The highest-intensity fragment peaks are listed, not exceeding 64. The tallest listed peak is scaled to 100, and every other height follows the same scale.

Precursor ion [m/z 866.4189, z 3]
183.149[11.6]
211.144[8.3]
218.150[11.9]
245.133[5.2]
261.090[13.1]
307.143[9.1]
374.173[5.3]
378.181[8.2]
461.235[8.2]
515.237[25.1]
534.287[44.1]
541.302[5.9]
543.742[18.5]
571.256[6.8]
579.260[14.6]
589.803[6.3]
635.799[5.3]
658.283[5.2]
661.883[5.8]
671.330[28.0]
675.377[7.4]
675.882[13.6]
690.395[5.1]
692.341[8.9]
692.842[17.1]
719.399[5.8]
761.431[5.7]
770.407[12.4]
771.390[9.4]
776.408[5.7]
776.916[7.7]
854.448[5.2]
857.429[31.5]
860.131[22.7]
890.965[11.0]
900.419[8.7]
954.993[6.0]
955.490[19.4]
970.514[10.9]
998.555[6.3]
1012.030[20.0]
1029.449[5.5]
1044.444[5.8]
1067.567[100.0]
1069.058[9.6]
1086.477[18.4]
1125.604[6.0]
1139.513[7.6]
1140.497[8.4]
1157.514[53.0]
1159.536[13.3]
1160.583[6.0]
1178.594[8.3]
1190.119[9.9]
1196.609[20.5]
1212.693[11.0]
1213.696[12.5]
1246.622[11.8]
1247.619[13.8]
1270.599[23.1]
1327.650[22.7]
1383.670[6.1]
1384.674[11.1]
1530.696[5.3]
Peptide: LPDNMSLEEGAIMEPLSVGVHAC(cam)K
Match confidence: fairly high
Not ruled out: PLDNMSLEEGAIMEPLSVGVHAC(cam)K (very low)
Formula: C110H181N29O37S3
Source protein: Sorbitol dehydrogenase (PSYICH_LOCUS7448, A0A9P0CUC1)
Protein positions: 141-164
Protein's organism: Psylliodes chrysocephalus
Precursor neutral mass: 2596.235 Da
Stretches of unproven order: L1-P2, D3-M5, L7-E8, S17-V18, G19-V20, C23-K24
Fragment assignments for the leading candidate: a2 at 183.149 | b2 at 211.144 | int. IM at 245.133 | int. ME at 261.090 | y2 at 307.143 | int. IME at 374.173 | y3 at 378.181 | y4 at 515.237 | y10^2 at 534.287 | b5 at 571.256 | y11-H2O^2 at 589.803 | b6 at 658.283 | y6 at 671.330 | y8 at 857.429 | b8 at 900.419 | y9 at 970.514 | b9 at 1029.449 | y10 at 1067.567 | b10 at 1086.477 | b11-H2O at 1139.513 | b11-NH3 at 1140.497 | b11 at 1157.514 | y11-H2O at 1178.594 | y11 at 1196.609 | b12 at 1270.599 | y12 at 1327.650
Probable second peptide in the scan: RKLETELQTLHSDLDELLNEAK (3+, m/z 865.79): y2 at 218.150 | y4 at 461.235 | b10 at 1212.693 | y11 at 1246.622 | y12 at 1383.670

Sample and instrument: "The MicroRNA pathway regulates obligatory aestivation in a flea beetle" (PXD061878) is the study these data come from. Sample from Psylliodes chrysocephalus. Sample details: material: whole body, adult females (pool of 4). For digestion, trypsin was used. Recorded with HCD fragmentation (instrument: Q Exactive).